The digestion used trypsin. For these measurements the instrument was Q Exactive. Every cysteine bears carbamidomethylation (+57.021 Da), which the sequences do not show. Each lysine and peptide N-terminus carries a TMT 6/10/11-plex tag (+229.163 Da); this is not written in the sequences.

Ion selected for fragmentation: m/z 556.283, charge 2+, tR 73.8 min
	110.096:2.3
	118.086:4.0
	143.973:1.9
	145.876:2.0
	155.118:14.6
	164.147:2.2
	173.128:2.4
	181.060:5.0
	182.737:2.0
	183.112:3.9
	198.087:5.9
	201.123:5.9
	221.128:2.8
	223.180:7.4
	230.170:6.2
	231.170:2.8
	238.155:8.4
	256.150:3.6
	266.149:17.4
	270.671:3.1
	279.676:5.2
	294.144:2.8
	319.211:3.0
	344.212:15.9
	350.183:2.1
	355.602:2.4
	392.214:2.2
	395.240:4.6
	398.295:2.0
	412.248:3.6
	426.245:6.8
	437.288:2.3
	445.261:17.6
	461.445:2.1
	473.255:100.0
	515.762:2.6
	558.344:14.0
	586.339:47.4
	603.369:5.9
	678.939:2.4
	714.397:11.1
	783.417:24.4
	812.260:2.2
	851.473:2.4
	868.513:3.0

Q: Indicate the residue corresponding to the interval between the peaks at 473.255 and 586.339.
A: The distance between the peaks is 113.084, which fits the residue mass of leucine or isoleucine (L/I), 113.084.

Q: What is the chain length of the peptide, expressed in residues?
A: Number of residues: 7.

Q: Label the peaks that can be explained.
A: y1 = 118.09 | y2 = 231.17 | b1 = 344.21 | b2 = 473.26 | b3 = 586.34 | b4 = 714.40 | b5-H3PO4 = 783.42 | a2 = 445.26 | a3 = 558.34 | whole tag = 230.17

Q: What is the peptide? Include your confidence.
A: NEIQS(+79.97)LV (very high, 99%)

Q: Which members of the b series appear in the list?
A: b1, b2, b3 and b4.

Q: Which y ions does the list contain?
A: y1 and y2.

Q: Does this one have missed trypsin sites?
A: Zero.

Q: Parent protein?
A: Tumor necrosis factor receptor superfamily member 6 (FAS, P25445), residues 329 to 335.